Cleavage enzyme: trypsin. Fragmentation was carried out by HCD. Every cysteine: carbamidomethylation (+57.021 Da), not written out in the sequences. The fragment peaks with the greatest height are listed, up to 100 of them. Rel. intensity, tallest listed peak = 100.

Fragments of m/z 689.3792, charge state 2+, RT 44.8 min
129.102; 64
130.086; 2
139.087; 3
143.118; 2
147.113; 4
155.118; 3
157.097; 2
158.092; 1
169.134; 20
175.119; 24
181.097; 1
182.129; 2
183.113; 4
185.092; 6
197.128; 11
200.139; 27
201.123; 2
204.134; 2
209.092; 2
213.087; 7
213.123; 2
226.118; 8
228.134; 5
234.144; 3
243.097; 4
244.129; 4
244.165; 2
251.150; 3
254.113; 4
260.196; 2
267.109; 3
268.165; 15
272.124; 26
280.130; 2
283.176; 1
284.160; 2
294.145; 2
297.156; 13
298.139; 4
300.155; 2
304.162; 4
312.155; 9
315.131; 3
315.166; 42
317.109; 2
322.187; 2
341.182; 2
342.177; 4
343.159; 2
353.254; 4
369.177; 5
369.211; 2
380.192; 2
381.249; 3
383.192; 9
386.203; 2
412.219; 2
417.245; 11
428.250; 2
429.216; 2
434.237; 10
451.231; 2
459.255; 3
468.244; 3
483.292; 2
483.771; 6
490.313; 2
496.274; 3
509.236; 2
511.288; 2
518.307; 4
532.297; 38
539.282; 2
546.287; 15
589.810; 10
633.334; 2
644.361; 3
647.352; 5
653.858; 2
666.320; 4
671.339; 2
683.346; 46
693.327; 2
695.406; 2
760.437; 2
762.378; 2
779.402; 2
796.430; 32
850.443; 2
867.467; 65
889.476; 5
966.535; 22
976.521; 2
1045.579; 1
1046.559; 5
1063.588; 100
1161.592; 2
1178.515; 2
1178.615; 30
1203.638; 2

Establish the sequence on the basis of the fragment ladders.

The precursor ion at m/z 689.3792 carries charge 2+, so its neutral mass is 1376.744 Da.

y ladder as read from the C-terminus, with water plus a proton (19.018) as the base:
y1 175.119: +156.101 = R
y2 304.162: +129.043 = E
y3 417.245: +113.083 = L/I
y4 546.287: +129.042 = E
y5 683.346: +137.059 = H
y6 796.430: +113.084 = L/I
y7 867.467: +71.037 = A
y8 966.535: +99.068 = V
y9 1063.588: +97.053 = P
y10 1178.615: +115.027 = D
How far from the last y ion to MH+? 199.14 = a gap, perhaps A + K

b series, reading in from the N-terminus, initial value a proton (1.007):
b2 200.139: +199.132 = a gap, perhaps A + K
b3 315.166: +115.027 = D
b4 412.219: +97.053 = P
b5 511.288: +99.069 = V
b7 695.406: +184.118 = a gap, perhaps A + L/I
b(n) 1203.638: +508.232 = a gap (residues unknown)
Last b -> MH+ - H2O (whole peptide): 156.10 = R

These singly charged ions give only part of the sequence: (199.132 Da)DPVALHELER. Any L could be I.

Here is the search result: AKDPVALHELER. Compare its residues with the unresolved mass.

The gap of 199.132 is AK, calculated 199.132.
The peptide's calculated mass is 1376.741 Da.

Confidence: confident, 99%
Labelled peaks: [(1063.588, "y9"), (867.467, "y7"), (683.346, "y5"), (315.166, "b3"), (532.297, "y9++"), (796.430, "y6"), (1178.615, "y10"), (200.139, "b2"), (175.119, "y1"), (966.535, "y8"), (169.134, "int. PV-CO"), (268.165, "int. PVA"), (546.287, "y4"), (297.156, "b3-H2O"), (417.245, "y3"), (197.128, "int. PV"), (434.237, "y7++"), (589.810, "y10++"), (383.192, "int. DPVA"), (312.155, "int. DPV"), (213.087, "int. DP"), (185.092, "int. DP-CO"), (483.771, "y8++"), (647.352, "int. PVALHE"), (1046.559, "y9-NH3"), (244.129, "int. KD"), (183.113, "b2-NH3"), (518.307, "int. PVALH"), (666.320, "y5-NH3"), (304.162, "y2"), (298.139, "b3-NH3"), (381.249, "int. PVAL"), (251.150, "int. LH"), (267.109, "int. HE"), (341.182, "int. KDP"), (850.443, "y7-NH3"), (322.187, "int. ALH"), (451.231, "int. ALHE"), (695.406, "b7"), (511.288, "b5"), (1161.592, "y10-NH3"), (380.192, "int. LHE"), (653.858, "y11++"), (779.402, "y6-NH3"), (182.129, "b2-H2O"), (483.292, "a5"), (412.219, "b4"), (509.236, "int. HELE"), (1203.638, "b11"), (1045.579, "y9-H2O"), (158.092, "y1-NH3")]